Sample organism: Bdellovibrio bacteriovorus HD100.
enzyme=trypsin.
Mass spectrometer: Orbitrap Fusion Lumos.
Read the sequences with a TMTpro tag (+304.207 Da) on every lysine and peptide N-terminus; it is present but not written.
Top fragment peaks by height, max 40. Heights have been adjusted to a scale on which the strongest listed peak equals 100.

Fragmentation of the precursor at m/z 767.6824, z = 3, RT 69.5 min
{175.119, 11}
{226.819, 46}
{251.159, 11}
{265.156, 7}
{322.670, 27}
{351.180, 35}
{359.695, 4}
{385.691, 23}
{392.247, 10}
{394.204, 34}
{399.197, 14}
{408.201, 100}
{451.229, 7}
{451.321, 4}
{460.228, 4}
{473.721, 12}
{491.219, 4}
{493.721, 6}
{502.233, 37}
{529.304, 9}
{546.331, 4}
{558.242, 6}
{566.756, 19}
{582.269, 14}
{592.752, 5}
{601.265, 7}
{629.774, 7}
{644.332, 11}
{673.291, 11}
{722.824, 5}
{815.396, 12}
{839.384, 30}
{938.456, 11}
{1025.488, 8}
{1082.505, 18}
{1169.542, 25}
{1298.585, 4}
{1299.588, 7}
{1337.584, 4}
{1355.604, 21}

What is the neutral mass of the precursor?
The calculation (m/z − 1.00728) × 3 returns 2300.025 Da.

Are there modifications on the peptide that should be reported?
No reportable modification.

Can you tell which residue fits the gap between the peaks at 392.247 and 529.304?
A gap of 137.057 fits histidine (H), residue mass 137.059.

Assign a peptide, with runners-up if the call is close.
1. SHDGNMGESGSVAWMFER	high, 99%

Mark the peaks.
y1: 175.119
b2(2+): 265.156
b3(2+): 322.670
b4(2+): 351.180
b1: 392.247
b5-H2O(2+): 399.197
b5(2+): 408.201
y3: 451.229
b6(2+): 473.721
b7-NH3(2+): 493.721
b7(2+): 502.233
b2: 529.304
b8-NH3(2+): 558.242
b8(2+): 566.756
y4: 582.269
b9-H2O(2+): 601.265
b10-H2O(2+): 629.774
b3: 644.332
b11-H2O(2+): 673.291
b12-H2O(2+): 722.824
b5: 815.396
y6: 839.384
y7: 938.456
y8: 1025.488
y9: 1082.505
y10: 1169.542
y11: 1298.585
y12-H2O: 1337.584
y12: 1355.604

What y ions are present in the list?
y1, y3, y4, y6, y7, y8, y9, y10, y11 and y12.